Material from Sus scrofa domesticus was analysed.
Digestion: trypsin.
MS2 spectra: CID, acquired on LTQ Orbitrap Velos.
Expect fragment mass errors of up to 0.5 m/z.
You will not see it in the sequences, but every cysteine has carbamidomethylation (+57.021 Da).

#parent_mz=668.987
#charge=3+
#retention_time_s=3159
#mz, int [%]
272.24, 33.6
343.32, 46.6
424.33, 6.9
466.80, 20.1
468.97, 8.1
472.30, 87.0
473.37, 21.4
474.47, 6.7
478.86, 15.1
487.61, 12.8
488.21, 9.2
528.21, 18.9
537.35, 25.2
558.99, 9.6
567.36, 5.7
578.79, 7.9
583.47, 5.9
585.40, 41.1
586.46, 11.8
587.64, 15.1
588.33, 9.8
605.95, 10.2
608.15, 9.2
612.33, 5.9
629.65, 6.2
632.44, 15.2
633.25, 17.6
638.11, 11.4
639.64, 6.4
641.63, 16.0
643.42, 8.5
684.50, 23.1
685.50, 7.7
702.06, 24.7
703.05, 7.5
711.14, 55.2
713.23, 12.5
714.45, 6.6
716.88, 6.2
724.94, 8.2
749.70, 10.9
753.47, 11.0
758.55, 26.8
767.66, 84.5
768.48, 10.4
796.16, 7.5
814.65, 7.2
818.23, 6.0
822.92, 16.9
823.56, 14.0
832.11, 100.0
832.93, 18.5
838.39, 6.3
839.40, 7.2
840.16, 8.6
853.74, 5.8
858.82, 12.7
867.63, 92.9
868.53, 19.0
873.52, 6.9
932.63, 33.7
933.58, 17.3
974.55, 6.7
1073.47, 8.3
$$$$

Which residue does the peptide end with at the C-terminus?
Arginine (R)

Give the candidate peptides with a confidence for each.
* RAGDSPECTVTM[Oxidation]VLEAPR: firm, 99%

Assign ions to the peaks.
272.24,y2
343.32,y3
466.80,y8 2+
472.30,y4
473.37,y4 isotope
478.86,b9-H2O 2+
537.35,b10 2+
578.79,b11-H2O 2+
585.40,y5
586.46,y5 isotope
684.50,y6
685.50,y6 isotope
702.06,b13-H2O 2+
711.14,b13 2+
758.55,b14-H2O 2+
767.66,b14 2+
822.92,b15-H2O 2+
832.11,b15 2+
867.63,b16 2+
873.52,b8
932.63,y8
933.58,y8 isotope
974.55,b9
1073.47,b10

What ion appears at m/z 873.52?
m/z 873.52: b8, the first 8 residues (RAGDSPEC), charge 1+.

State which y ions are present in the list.
y2, y3, y4, y5, y6 and y8.

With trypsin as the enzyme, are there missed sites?
1 left uncut: after R1.